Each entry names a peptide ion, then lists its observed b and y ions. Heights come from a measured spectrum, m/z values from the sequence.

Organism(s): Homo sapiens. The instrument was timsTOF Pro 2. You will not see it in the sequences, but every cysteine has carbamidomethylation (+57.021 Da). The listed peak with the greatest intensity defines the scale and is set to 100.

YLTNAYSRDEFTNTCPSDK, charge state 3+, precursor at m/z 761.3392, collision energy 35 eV
606.26 [100] [y5]
952.91 [100] [y16^2]
1003.43 [89] [y17^2]
860.37 [87] [y14^2]
492.25 [84] [b4]
446.22 [82] [y4]
378.20 [75] [b3]
895.89 [67] [y15^2]
821.35 [62] [y7]
707.30 [61] [y6]
726.35 [59] [b6]
1059.97 [59] [y18^2]
277.15 [56] [b2]
778.84 [54] [y13^2]
922.39 [48] [y8]
1069.46 [44] [y9]
1084.51 [41] [b9]
1213.55 [21] [b10]
1198.50 [19] [y10]
563.28 [9] [b5]

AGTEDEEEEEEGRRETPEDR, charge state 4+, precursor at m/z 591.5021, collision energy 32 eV
516.24 [100] [y4]
290.15 [71] [y2]
746.33 [61] [y6]
816.37 [47] [y13^2]
617.29 [41] [y5]

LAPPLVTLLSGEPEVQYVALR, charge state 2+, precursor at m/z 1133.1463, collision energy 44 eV
359.24 [100] [y3]
805.52 [96] [b8]
1347.69 [93] [y12]
621.37 [86] [y5]
918.60 [75] [b9]
1191.70 [75] [b12]
848.50 [58] [y7]
1074.59 [53] [y9]
1005.63 [49] [b10]
458.31 [40] [y4]
1573.86 [32] [y14]
591.39 [30] [b6]
1460.77 [14] [y13]

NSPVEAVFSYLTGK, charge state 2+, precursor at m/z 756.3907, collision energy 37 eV
815.43 [100] [y7]
668.36 [97] [y6]
985.54 [74] [y9]
418.27 [73] [y4]
398.20 [71] [b4]
581.33 [66] [y5]
299.14 [50] [b3]
697.35 [50] [b7]
598.28 [40] [b6]
305.18 [38] [y3]
1114.58 [31] [y10]
1213.65 [29] [y11]
914.50 [21] [y8]
1310.70 [17] [y12]

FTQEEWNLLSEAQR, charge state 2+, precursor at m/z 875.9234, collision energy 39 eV
635.27 [100] [b5]
1161.56 [66] [b9]
590.29 [61] [y5]
506.22 [60] [b4]
703.37 [55] [y6]
1245.62 [47] [y10]
930.50 [38] [y8]
816.46 [37] [y7]
1603.77 [23] [y13]
1048.47 [12] [b8]

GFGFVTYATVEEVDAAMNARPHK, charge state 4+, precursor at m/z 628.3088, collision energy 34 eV
605.31 [100] [y11^2]
555.78 [68] [y10^2]
924.48 [50] [y8]
1110.55 [46] [y10]
498.26 [41] [y9^2]
427.23 [37] [y7^2]
1043.52 [37] [b10]
381.22 [35] [y3]
869.93 [35] [y16^2]
951.46 [35] [y17^2]
284.17 [35] [y2]
722.41 [34] [y6]
734.35 [31] [y13^2]
508.26 [29] [b5]
537.33 [27] [y4]
262.12 [26] [b3]
853.45 [24] [y7]
409.19 [23] [b4]
609.30 [23] [b6]
462.75 [21] [y8^2]
608.36 [21] [y5]
834.41 [20] [y15^2]
783.89 [18] [y14^2]
361.71 [18] [y6^2]
843.40 [17] [b8]
1467.70 [16] [y13]
205.10 [15] [b2]
669.83 [13] [y12^2]
995.52 [10] [y9]
944.45 [7] [b9]
1209.62 [7] [y11]
772.37 [4] [b7]

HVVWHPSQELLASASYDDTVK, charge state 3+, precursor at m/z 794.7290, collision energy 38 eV
1123.06 [100] [y20^2]
422.22 [90] [b7^2]
330.17 [73] [b5^2]
898.42 [71] [y8]
699.37 [70] [b12^2]
663.85 [69] [b11^2]
378.70 [66] [b6^2]
659.34 [59] [b5]
778.40 [56] [b14^2]
1169.57 [54] [y11]
1018.48 [51] [b18^2]
827.38 [49] [y7]
607.31 [48] [b10^2]
1069.00 [48] [b19^2]
336.20 [46] [b3]
577.28 [46] [y5]
770.38 [43] [y14^2]
1056.48 [39] [y10]
1100.53 [37] [b9]
1118.54 [36] [b20^2]
550.77 [33] [b9^2]
462.26 [32] [y4]
1397.73 [29] [b12]
985.45 [23] [y9]
740.35 [22] [y6]
862.42 [14] [y16^2]

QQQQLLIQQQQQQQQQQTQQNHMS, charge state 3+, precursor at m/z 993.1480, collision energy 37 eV
679.30 [100] [y11^2]
513.24 [81] [b4]
845.36 [64] [y7]
374.15 [63] [y3]
616.25 [60] [y5]
871.39 [60] [y14^2]
935.42 [59] [y15^2]
385.18 [57] [b3]
551.24 [53] [y9^2]
852.49 [53] [b7]
257.12 [50] [b2]
626.33 [50] [b5]
999.45 [48] [y16^2]
1108.61 [46] [b9]
744.31 [44] [y6]
973.42 [44] [y8]
1176.56 [40] [y19^2]
739.41 [39] [b6]
1101.47 [39] [y9]
980.55 [31] [b8]
1063.48 [31] [y17^2]
1357.59 [25] [y11]
1229.53 [25] [y10]
1120.02 [18] [y18^2]

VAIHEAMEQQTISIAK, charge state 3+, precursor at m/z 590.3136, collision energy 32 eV
418.27 [100] [y4]
752.38 [52] [b7]
760.46 [48] [y7]
632.40 [48] [y6]
441.21 [47] [b8^2]
550.30 [42] [b5]
421.26 [35] [b4]
531.35 [32] [y5]
621.34 [26] [b6]
1009.48 [24] [b9]
1238.58 [23] [b11]
888.51 [22] [y8]
505.24 [20] [b9^2]
743.37 [20] [y13^2]
331.23 [18] [y3]
1137.54 [16] [b10]
881.42 [12] [b8]
1348.68 [9] [y12]

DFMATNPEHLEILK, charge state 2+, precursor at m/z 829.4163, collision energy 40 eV
465.18 [100] [b4]
1092.60 [43] [y9]
1193.65 [42] [y10]
394.14 [39] [b3]
502.32 [30] [y4]
615.41 [21] [y5]
1043.43 [10] [b9]

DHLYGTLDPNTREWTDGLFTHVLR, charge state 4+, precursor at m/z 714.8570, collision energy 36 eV
529.24 [100] [b4]
386.73 [92] [y6^2]
313.19 [68] [y5^2]
471.78 [63] [y8^2]
366.18 [57] [b3]
772.45 [52] [y6]
253.09 [52] [b2]
1164.59 [50] [y20^2]
1029.01 [47] [y17^2]
529.29 [46] [y9^2]
986.45 [42] [b17^2]
915.42 [39] [b8]
1158.63 [34] [y10]
971.50 [33] [y16^2]
524.33 [32] [y4]
1344.71 [31] [y11]
387.27 [30] [y3]
885.53 [29] [y7]
1085.56 [29] [y18^2]
737.38 [21] [y12^2]
625.38 [18] [y5]
942.55 [16] [y8]
687.31 [14] [b6]

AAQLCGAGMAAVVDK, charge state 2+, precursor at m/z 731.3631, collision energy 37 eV
262.14 [100] [y2]
271.14 [73] [b3]
601.28 [63] [b6]
1078.50 [57] [y11]
531.31 [55] [y5]
602.35 [53] [y6]
672.31 [43] [b7]
733.39 [43] [y7]
1191.59 [43] [y12]
918.47 [37] [y10]
384.22 [33] [b4]
931.41 [31] [b10]
1101.52 [24] [b12]
790.41 [14] [y8]

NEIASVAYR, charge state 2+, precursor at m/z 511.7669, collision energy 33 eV
666.36 [100] [y6]
595.32 [89] [y5]
779.44 [84] [y7]
244.09 [46] [b2]
409.22 [35] [y3]
338.18 [29] [y2]
508.29 [29] [y4]
357.18 [28] [b3]
908.48 [14] [y8]

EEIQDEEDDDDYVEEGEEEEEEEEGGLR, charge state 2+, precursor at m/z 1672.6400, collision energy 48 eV
1047.46 [100] [y9]
1305.54 [83] [y11]
1333.45 [83] [b11]
918.42 [62] [y8]
1620.65 [38] [y14]